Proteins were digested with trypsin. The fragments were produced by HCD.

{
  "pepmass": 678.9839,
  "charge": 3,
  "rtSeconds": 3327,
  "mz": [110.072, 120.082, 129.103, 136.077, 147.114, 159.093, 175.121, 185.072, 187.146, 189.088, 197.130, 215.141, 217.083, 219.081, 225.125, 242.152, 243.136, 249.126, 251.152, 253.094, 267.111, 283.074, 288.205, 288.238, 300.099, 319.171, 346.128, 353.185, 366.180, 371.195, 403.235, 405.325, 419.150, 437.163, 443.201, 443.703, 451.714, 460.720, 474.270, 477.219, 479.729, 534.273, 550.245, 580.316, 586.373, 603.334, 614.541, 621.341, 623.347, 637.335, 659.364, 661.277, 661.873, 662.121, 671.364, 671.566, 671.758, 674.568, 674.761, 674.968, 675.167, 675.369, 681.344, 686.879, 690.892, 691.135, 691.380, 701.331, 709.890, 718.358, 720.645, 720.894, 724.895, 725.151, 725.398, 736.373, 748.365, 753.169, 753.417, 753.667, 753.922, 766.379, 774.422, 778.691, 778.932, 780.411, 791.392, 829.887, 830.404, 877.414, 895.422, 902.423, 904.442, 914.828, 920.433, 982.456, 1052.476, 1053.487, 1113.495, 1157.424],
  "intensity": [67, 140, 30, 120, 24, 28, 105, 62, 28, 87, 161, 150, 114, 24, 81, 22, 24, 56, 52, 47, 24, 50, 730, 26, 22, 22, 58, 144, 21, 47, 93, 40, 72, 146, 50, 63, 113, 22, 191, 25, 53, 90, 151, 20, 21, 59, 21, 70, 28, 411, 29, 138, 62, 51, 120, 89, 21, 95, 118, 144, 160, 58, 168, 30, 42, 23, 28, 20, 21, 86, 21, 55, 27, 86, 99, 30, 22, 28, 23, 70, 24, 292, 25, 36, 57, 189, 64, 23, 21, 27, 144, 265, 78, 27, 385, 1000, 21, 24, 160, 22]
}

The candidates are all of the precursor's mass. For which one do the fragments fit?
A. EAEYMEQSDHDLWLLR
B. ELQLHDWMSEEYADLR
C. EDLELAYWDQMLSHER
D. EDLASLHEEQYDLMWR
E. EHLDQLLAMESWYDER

Option B, ELQLHDWMSEEYADLR. Matched b and y ions stand at 2 for A, 15 for B, 1 for C, 3 for D and 3 for E.

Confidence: 0.99
Labelled peaks: 110.072 (immonium H) | 136.077 (immonium Y) | 159.093 (immonium W) | 175.121 (y1) | 189.088 (SE-CO internal) | 215.141 (a2) | 217.083 (SE internal) | 219.081 (MS internal) | 225.125 (b2-H2O) | 242.152 (LQ internal) | 243.136 (b2) | 251.152 (LH internal) | 253.094 (HD internal) | 288.205 (y2) | 319.171 (y5++) | 346.128 (SEE internal) | 353.185 (b3-H2O) | 366.180 (LHD internal) | 371.195 (b3) | 403.235 (y3) | 474.270 (y4) | 603.334 (b5-H2O) | 621.341 (b5) | 637.335 (y5) | 718.358 (b6-H2O) | 736.373 (b6) | 748.365 (y6-H2O) | 766.379 (y6) | 877.414 (y7-H2O) | 895.422 (y7) | 904.442 (b7-H2O) | 982.456 (y8) | 1053.487 (b8) | 1113.495 (y9)